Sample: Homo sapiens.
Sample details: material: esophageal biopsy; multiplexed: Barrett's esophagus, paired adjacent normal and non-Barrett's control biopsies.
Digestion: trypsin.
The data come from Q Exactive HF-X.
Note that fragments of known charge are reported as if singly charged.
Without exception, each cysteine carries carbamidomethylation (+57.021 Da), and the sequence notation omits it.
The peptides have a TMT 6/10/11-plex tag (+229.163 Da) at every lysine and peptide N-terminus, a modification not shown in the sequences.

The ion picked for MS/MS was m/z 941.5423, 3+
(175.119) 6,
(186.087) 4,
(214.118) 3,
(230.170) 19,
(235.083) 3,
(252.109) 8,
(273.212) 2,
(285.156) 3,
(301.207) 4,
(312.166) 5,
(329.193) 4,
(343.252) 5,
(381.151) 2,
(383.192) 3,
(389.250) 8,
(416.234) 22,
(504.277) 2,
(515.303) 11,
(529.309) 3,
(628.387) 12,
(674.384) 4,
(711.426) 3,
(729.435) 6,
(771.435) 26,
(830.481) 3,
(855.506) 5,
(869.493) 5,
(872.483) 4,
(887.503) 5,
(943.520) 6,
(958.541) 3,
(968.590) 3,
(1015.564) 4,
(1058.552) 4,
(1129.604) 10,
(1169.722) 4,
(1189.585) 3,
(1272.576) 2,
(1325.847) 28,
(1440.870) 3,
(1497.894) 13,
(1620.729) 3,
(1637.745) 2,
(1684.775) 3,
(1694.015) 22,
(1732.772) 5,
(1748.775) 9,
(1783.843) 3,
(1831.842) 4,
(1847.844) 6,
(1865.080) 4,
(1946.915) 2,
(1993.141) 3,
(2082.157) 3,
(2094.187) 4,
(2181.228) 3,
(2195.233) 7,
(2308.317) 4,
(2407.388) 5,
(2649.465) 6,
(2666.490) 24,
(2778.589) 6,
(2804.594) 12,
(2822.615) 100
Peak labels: 175.12 (y1), 329.19 (y3), 529.31 (y5), 855.51 (y8), 968.59 (y9), 1325.85 (y10), 1440.87 (y11), 1497.89 (y12), 1694.02 (y14), 1865.08 (y16), 1993.14 (y18), 2094.19 (y19), 2195.23 (y20), 2308.32 (y21), 2407.39 (y22), 301.21 (b1), 416.23 (b2), 515.30 (b3), 628.39 (b4), 729.44 (b5), 830.48 (b6), 887.50 (b7), 958.54 (b8), 1015.56 (b9), 1129.60 (b10), 2082.16 (b17), 2181.23 (b18), 312.17 (y3-17), 711.43 (b5-18), 869.49 (b7-18), 273.21 (a1), 2822.62 (precursor), 186.09 (internal-GAG), 214.12 (internal-NV), 230.17 (tag ion)
First choice: ADVLTTGAGNPVGDKLNVITVGPR - near certain
Modifications: only the fixed ones; Monoisotopic mass: 2821.6067 Da; Error: -0.6 ppm; Protein: Catalase (CAT, P04040); Position in protein: 24-47; Taxon: Homo sapiens; Neutral mass: 2821.605 Da; Residues the ladder does not order: P11-V12, T20-V21, G22-P23